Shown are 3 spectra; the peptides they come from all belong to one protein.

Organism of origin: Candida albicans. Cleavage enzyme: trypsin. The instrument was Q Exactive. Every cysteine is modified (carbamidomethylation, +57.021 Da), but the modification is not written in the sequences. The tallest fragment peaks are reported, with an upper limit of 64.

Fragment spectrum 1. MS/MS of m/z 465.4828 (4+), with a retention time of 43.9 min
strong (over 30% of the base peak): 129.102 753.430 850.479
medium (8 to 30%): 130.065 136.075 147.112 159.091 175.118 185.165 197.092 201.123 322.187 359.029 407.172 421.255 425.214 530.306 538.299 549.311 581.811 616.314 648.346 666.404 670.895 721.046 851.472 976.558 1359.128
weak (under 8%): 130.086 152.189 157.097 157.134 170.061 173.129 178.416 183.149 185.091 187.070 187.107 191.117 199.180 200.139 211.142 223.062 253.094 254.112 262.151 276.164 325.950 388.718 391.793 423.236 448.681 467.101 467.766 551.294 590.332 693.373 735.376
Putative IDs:
1. GPHDWSTDLPSKIYSR (0.99)
Annotation: {"imm. Y": 136.075, "imm. W": 159.091, "y1": 175.118, "y2": 262.151, "b4": 407.172, "y3": 425.214, "b8^2": 448.681, "y4": 538.299, "y10-NH3^2": 581.811, "y10^2": 590.332, "y5": 666.404, "y6": 753.430, "y7": 850.479}

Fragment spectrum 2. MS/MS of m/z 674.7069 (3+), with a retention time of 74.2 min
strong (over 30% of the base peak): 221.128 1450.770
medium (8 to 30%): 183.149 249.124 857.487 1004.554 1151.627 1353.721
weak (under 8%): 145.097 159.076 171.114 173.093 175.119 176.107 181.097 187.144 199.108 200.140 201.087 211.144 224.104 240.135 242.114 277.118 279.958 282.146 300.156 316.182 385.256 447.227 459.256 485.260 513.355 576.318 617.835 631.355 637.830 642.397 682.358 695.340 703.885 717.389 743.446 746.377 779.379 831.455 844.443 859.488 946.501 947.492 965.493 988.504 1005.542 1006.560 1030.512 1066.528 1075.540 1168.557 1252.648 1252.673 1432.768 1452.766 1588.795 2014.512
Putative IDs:
1. TFIPLPTTFFNTEKPIR (0.99)
Annotation: {"internal PT-CO": 171.114, "y1": 175.119, "internal PT-H2O": 181.097, "internal IP-CO": 183.149, "internal PT": 199.108, "internal IP": 211.144, "a2": 221.128, "b2": 249.124, "internal PTT-H2O": 282.146, "internal PTT": 300.156, "y3": 385.256, "internal PTTF": 447.227, "b4": 459.256, "y4": 513.355, "y9^2": 576.318, "y10-H2O^2": 617.835, "y5": 642.397, "y6": 743.446, "y7": 857.487, "y8": 1004.554, "y9": 1151.627, "y10": 1252.673, "y11": 1353.721, "y12-H2O": 1432.768, "y12": 1450.770}

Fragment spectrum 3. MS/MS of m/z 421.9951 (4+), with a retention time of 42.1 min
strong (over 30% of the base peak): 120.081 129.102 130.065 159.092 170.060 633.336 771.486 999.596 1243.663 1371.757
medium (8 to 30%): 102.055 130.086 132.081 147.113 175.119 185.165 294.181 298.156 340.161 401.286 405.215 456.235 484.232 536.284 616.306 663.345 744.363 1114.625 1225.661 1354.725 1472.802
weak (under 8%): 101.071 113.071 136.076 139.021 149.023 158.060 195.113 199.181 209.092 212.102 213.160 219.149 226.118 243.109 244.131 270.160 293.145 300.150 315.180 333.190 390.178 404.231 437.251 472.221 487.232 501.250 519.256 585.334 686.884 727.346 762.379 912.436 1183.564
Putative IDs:
1. VLTKEDVEVRDILR (0.99)
Annotation: {"imm. E": 102.055, "y1": 175.119, "a2": 185.165, "b2": 213.160, "y3": 401.286, "b10^2": 585.334, "y6": 771.486, "y8": 999.596, "y9": 1114.625, "y10-H2O": 1225.661, "y10": 1243.663, "y11-NH3": 1354.725, "y11": 1371.757, "y12": 1472.802}

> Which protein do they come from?
Large ribosomal subunit protein uL4m (YML6, A0A1D8PQQ9).

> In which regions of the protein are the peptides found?
TFIPLPTTFFNTEKPIR (59-75), GPHDWSTDLPSKIYSR (140-155), VLTKEDVEVRDILR (245-258).

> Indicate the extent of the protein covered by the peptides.
Residue count: 47 covered of 278 total (17%).